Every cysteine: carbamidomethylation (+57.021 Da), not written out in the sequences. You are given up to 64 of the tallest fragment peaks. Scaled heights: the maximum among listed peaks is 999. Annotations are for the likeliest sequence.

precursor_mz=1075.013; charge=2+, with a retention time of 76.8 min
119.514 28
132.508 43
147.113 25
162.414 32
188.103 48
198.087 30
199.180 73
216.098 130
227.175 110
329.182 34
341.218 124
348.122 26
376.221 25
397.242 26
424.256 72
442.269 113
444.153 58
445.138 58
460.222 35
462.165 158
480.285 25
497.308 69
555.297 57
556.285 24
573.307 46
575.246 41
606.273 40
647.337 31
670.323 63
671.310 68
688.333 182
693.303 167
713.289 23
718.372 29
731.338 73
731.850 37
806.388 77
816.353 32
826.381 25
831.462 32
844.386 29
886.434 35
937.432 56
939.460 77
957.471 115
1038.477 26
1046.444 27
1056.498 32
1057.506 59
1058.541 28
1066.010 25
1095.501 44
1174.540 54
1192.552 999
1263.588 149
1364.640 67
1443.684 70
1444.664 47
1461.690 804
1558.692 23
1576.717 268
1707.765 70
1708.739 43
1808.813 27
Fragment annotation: 147.113: y1, 606.273: y5, 693.303: y6, 806.388: y7, 937.432: y8, 1038.477: y9, 1095.501: y10, 1192.552: y11, 1263.588: y12, 1364.640: y13, 1461.690: y14, 1576.717: y15, 1707.765: y16, 1808.813: y17, 227.175: b2, 341.218: b3, 442.269: b4, 573.307: b5, 688.333: b6, 886.434: b8, 957.471: b9, 1174.540: y11-H2O, 1443.684: y14-H2O, 1444.664: y14-NH3, 1558.692: y15-H2O, 424.256: b4-H2O, 555.297: b5-H2O, 556.285: b5-NH3, 670.323: b6-H2O, 671.310: b6-NH3, 939.460: b9-H2O, 199.180: a2, 1066.010: p-H2O++, 188.103: int(NT-CO), 198.087: int(NT-H2O), 216.098: int(NT), 329.182: int(LNT), 348.122: int(TMD), 460.222: int(LNTM), 462.165: int(NTMD)
Assignment: LLNTMDPTAPGTMISNDTEK
Confidence in the match: 99%
Modified residues: none
Intensity explained: 84%
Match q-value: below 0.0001
Precursor neutral mass: 2148.011 Da
Order taken from the database: N16-E19

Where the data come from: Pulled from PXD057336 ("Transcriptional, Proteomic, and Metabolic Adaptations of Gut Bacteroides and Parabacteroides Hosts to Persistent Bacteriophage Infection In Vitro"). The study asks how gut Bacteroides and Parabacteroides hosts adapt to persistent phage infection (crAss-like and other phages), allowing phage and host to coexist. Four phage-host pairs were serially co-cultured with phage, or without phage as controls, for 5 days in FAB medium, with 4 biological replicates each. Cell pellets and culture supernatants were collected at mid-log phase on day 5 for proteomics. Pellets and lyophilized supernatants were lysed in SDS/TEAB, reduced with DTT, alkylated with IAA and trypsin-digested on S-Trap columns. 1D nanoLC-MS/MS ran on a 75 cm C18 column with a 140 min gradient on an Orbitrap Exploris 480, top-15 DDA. The digestion used trypsin. The peptide ions were fragmented by HCD; the mass spectrometer was Orbitrap Exploris 480.